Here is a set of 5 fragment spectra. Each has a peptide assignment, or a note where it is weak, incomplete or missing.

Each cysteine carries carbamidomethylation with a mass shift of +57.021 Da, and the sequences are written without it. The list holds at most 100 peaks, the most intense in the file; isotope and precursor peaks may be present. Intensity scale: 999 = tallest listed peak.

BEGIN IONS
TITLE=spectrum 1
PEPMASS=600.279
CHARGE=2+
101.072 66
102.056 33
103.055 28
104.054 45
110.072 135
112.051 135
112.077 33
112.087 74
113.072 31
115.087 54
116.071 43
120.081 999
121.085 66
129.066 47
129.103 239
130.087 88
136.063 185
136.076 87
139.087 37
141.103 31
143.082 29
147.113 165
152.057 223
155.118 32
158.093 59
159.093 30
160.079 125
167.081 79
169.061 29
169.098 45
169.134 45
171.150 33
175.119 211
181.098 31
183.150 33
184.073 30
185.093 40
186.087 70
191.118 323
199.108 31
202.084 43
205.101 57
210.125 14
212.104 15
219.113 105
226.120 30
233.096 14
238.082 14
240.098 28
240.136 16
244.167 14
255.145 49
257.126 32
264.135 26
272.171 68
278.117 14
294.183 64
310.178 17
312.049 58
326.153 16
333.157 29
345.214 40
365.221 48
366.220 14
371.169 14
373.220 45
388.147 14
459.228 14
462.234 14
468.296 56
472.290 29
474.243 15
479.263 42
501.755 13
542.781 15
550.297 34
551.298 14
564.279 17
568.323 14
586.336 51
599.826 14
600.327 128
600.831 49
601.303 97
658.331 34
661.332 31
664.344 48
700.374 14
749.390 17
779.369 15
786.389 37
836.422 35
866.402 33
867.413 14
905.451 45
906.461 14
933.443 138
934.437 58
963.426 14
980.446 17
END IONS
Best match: VPS[Phospho]SYNVTPR
Match probability: 0.85
Monoisotopic mass: 1198.5384 Da
Cleavages seen: 7 of 9
Protein match: V-type proton ATPase subunit B (vma-2, P11593)
Position in protein: 6-15
Measured neutral mass: 1198.543 Da
Peak labels: 112.087 -> immonium R-NH3, 136.076 -> immonium Y, 158.093 -> y1-NH3, 169.134 -> a2, 175.119 -> y1, 255.145 -> y2-NH3, 272.171 -> y2, 373.220 -> y3, 472.290 -> y4, 501.755 -> y9-H3PO4 2+, 568.323 -> y5-H2O, 586.336 -> y5, 749.390 -> y6, 836.422 -> y7, 905.451 -> y8-H3PO4, 906.461 -> y8-H3PO4 iso1
Likely interfering peptide: FANSDNANAFK (2+, m/z 599.78): 147.113 -> y1, 219.113 -> b2, 294.183 -> y2, 333.157 -> b3, 365.221 -> y3, 479.263 -> y4, 550.297 -> y5, 664.344 -> y6, 779.369 -> y7, 866.402 -> y8, 980.446 -> y9

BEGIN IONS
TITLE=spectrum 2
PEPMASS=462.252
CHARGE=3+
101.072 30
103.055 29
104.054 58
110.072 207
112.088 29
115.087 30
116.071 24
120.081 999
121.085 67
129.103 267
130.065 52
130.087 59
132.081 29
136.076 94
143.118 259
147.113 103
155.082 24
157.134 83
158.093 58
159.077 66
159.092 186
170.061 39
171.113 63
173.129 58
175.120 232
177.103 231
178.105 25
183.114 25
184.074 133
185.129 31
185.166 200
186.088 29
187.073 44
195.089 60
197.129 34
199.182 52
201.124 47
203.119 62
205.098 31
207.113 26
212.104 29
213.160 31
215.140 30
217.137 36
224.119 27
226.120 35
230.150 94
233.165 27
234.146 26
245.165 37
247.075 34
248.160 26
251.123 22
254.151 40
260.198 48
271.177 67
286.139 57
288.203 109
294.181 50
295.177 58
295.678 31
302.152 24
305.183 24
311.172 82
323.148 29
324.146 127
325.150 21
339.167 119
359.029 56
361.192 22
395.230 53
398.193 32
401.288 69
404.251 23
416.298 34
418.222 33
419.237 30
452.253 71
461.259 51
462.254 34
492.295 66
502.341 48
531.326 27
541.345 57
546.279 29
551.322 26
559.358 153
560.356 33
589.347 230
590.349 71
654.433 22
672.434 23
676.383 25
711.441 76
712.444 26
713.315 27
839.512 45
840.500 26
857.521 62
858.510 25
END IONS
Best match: GFWHGQLGTLIR
Match probability: 0.99
Monoisotopic mass: 1383.7412 Da
Cleavages seen: 8 of 11
Protein match: Amino-acid transporter arg-13 (arg-13, Q01356)
Position in protein: 204-215
Measured neutral mass: 1383.734 Da
Peak labels: 101.072 -> immonium Q, 110.072 -> immonium H, 112.088 -> immonium R-NH3, 120.081 -> immonium F, 121.085 -> immonium F iso1, 158.093 -> y1-NH3, 159.092 -> immonium W, 175.120 -> y1, 177.103 -> a2, 178.105 -> a2 iso1, 205.098 -> b2, 271.177 -> y2-NH3, 288.203 -> y2, 323.148 -> internal-HGQ, 401.288 -> y3, 462.254 -> precursor 3+, 502.341 -> y4, 541.345 -> y5-H2O, 559.358 -> y5, 560.356 -> y5 iso1, 654.433 -> y6-H2O, 672.434 -> y6, 713.315 -> b6, 839.512 -> y8-H2O, 840.500 -> y8-NH3, 857.521 -> y8

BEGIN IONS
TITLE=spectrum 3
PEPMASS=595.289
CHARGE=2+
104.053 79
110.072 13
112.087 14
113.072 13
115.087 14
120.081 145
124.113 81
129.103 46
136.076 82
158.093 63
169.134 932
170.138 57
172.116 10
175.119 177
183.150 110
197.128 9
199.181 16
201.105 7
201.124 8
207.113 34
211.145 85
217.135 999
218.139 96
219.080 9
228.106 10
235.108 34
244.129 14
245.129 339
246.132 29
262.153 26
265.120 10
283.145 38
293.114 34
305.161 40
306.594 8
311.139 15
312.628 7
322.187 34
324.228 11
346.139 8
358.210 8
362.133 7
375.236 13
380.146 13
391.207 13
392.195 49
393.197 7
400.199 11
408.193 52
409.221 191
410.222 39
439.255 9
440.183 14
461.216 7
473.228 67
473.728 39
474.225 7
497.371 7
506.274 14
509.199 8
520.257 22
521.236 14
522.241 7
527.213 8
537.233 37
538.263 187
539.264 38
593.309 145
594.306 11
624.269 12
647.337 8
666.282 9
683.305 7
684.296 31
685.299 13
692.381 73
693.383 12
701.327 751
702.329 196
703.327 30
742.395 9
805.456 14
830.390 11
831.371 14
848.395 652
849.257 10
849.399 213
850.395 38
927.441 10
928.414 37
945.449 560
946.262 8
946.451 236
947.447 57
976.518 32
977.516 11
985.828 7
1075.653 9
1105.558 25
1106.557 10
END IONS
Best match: LMPFYESFR
Match probability: 0.99
Monoisotopic mass: 1188.5638 Da
Cleavages seen: 7 of 8
Protein match: Eukaryotic translation initiation factor 3 subunit A (eif3a, Q7RWT1)
Position in protein: 779-787
Measured neutral mass: 1188.563 Da
Peak labels: 104.053 -> immonium M, 112.087 -> immonium R-NH3, 120.081 -> immonium F, 136.076 -> immonium Y, 158.093 -> y1-NH3, 175.119 -> y1, 207.113 -> internal-SF-CO, 217.135 -> a2, 218.139 -> a2 iso1, 235.108 -> internal-SF, 245.129 -> b2, 246.132 -> b2 iso1, 265.120 -> internal-YE-CO, 283.145 -> internal-FY-CO, 293.114 -> internal-YE, 305.161 -> y2-NH3, 311.139 -> internal-FY, 322.187 -> y2, 362.133 -> internal-YES-H2O, 380.146 -> internal-YES, 391.207 -> y3-H2O, 392.195 -> y3-NH3, 393.197 -> y3-NH3 iso1, 408.193 -> internal-PFY, 409.221 -> y3, 410.222 -> y3 iso1, 440.183 -> internal-FYE, 473.228 -> y7 2+, 473.728 -> y7 2+ iso1, 474.225 -> y7 2+ iso2, 520.257 -> y4-H2O, 521.236 -> y4-NH3, 522.241 -> y4-NH3 iso1, 527.213 -> internal-FYES, 537.233 -> internal-PFYE, 538.263 -> y4, 539.264 -> y4 iso1, 624.269 -> internal-PFYES, 684.296 -> y5-NH3, 685.299 -> y5-NH3 iso1, 701.327 -> y5, 702.329 -> y5 iso1, 703.327 -> y5 iso2, 830.390 -> y6-H2O, 831.371 -> y6-NH3, 848.395 -> y6, 849.399 -> y6 iso1, 850.395 -> y6 iso2, 927.441 -> y7-H2O, 928.414 -> y7-NH3, 945.449 -> y7, 946.451 -> y7 iso1, 947.447 -> y7 iso2

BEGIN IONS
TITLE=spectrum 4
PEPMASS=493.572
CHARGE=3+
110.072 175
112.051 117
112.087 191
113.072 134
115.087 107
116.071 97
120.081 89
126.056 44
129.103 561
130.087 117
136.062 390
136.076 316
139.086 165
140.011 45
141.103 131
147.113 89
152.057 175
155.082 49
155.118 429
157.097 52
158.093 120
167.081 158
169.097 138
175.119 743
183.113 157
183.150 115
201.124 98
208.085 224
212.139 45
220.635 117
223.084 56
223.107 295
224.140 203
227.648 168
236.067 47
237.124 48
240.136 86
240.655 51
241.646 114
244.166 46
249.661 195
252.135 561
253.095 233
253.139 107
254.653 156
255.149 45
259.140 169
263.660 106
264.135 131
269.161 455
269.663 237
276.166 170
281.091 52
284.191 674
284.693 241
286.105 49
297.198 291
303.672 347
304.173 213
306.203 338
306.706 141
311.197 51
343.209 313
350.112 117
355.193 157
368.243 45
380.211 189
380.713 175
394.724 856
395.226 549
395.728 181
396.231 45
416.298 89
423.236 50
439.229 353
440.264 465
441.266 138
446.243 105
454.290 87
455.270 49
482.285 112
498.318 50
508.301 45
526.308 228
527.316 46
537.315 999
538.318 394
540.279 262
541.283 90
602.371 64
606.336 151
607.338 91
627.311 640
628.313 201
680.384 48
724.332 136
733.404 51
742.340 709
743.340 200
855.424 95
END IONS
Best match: RKTS[Phospho]ALDSTYTR
Match probability: 0.55
Alternatives: RKT[Phospho]SALDSTYTR, 0.45
The peaks do not settle the modification site.
Protein match: Sister chromatid separation protein (NCU09319, V5IPR1)
Position in protein: 228-239
Measured neutral mass: 1477.694 Da
Peak labels (top candidate): 112.087 -> immonium R-NH3, 136.076 -> immonium Y, 158.093 -> y1-NH3, 175.119 -> y1, 259.140 -> y2-NH3, 263.660 -> b5-H3PO4 2+, 276.166 -> y2, 368.243 -> b3-H2O, 439.229 -> y3, 455.270 -> b4-H3PO4, 526.308 -> b5-H3PO4, 527.316 -> b5-H3PO4 iso1, 540.279 -> y4, 541.283 -> y4 iso1, 627.311 -> y5, 628.313 -> y5 iso1, 724.332 -> y6-H2O, 742.340 -> y6, 743.340 -> y6 iso1, 855.424 -> y7

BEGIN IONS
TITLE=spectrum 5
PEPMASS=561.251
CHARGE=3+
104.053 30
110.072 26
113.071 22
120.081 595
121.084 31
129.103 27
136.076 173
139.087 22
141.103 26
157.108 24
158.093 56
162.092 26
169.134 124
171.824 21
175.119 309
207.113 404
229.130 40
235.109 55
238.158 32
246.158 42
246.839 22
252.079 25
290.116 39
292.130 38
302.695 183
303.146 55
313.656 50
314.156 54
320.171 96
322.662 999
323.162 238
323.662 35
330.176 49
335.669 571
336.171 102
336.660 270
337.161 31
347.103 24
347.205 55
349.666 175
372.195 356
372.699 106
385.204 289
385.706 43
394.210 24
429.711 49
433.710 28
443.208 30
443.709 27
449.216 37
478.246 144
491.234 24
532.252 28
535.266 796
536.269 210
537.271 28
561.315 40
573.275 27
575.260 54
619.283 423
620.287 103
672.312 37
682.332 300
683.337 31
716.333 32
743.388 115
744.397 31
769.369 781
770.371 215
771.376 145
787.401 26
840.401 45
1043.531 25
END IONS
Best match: YRETS[Phospho]PVSFGMTAR
Match probability: 0.70
Alternatives: YRET[Phospho]SPVSFGMTAR, 0.25
The peaks do not settle the modification site.
Protein match: Ribosome biogenesis protein Kri1 (NCU06409, Q7RWE9)
Position in protein: 564-577
Measured neutral mass: 1680.731 Da
Peak labels (top candidate): 104.053 -> immonium M, 120.081 -> immonium F, 121.084 -> immonium F iso1, 136.076 -> immonium Y, 157.108 -> y1-H2O, 158.093 -> y1-NH3, 175.119 -> y1, 207.113 -> internal-SF-CO, 229.130 -> y2-NH3, 235.109 -> internal-SF, 246.158 -> y2, 290.116 -> internal-GMT, 292.130 -> internal-SFG, 303.146 -> b2-NH3, 320.171 -> b2, 330.176 -> y3-NH3, 347.205 -> y3, 449.216 -> b3, 478.246 -> y4, 532.252 -> b4-H2O, 535.266 -> y5, 536.269 -> y5 iso1, 537.271 -> y5 iso2, 619.283 -> b5-H3PO4, 620.287 -> b5-H3PO4 iso1, 682.332 -> y6, 683.337 -> y6 iso1, 716.333 -> b6-H3PO4, 769.369 -> y7, 770.371 -> y7 iso1, 771.376 -> y7 iso2

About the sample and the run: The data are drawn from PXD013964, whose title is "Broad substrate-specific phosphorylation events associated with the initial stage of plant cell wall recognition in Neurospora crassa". Species of origin: Neurospora crassa. Digestion of the proteins employed trypsin. The experiment used Q Exactive as its mass spectrometer.